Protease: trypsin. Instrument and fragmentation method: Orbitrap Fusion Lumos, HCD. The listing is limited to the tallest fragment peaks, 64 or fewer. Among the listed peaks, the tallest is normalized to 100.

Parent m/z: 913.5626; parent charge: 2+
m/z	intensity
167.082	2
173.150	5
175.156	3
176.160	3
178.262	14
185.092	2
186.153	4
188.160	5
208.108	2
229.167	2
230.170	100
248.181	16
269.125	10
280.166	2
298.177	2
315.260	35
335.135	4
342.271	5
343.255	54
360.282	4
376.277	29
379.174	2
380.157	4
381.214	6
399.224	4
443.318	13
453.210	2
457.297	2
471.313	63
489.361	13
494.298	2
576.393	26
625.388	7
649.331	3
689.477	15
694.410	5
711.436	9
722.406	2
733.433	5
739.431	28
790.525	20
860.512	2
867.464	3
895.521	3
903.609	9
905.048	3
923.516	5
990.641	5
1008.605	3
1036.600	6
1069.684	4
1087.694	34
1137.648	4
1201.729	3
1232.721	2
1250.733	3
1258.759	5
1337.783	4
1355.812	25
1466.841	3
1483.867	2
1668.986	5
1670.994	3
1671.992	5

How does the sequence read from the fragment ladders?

Precursor m/z = 913.5626, charge = 2+, neutral mass = 1825.111 Da.

With water plus a proton (19.018) as the starting point, the y ladder from the C-terminus reads:
y1 376.277: +357.259 = K(+229.16)
y2 489.361: +113.084 = L/I
y3 576.393: +87.032 = S
y4 689.477: +113.084 = L/I
y5 790.525: +101.048 = T
y6 903.609: +113.084 = L/I
y7 990.641: +87.032 = S
y8 1087.694: +97.053 = P
y9 1201.729: +114.035 = N
y10 1258.759: +57.030 = G
y11 1355.812: +97.053 = P
y12 1483.867: +128.055 = Q
Remainder from the last y ion to MH+: 342.25 = L/I with the terminal +229.16

With a proton (1.007) as the starting point, the b ladder from the N-terminus reads:
b1 343.255: +342.248 = L/I with the terminal +229.16
b2 471.313: +128.058 = Q
b4 625.388: +154.075 = possibly G + P
b5 739.431: +114.043 = N
b7 923.516: +184.085 = possibly P + S
b8 1036.600: +113.084 = L/I
b9 1137.648: +101.048 = T
b10 1250.733: +113.085 = L/I
Taking water and the last b ion from MH+ leaves 557.37 = a gap, not read here

The spectrum matches [TMT6plex]-IQPGNPSLTLSLK[TMT6plex], whose calculated mass is 1825.108 Da. The mass differences alone cannot distinguish L from I.

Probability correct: 99%
Peak identities: internal PS-H2O (167.082), internal PS (185.092), tag ion (230.170), internal PGN (269.125), internal PSL-H2O (280.166), internal PSL (298.177), a_1 (315.260), b_1 (343.255), y_1 (376.277), internal PSLT (399.224), a_2 (443.318), internal PGNPS (453.210), b_2 (471.313), y_2 (489.361), y_3 (576.393), b_4 (625.388), y_4 (689.477), a_5 (711.436), b_5-NH3 (722.406), y_12-H2O++ (733.433), b_5 (739.431), y_5 (790.525), a_7 (895.521), y_6 (903.609), parent-NH3++ (905.048), b_7 (923.516), y_7 (990.641), a_8 (1008.605), b_8 (1036.600), y_8-H2O (1069.684), y_8 (1087.694), b_9 (1137.648), y_9 (1201.729), b_10-H2O (1232.721), b_10 (1250.733), y_10 (1258.759), y_11 (1355.812), y_12-NH3 (1466.841), y_12 (1483.867)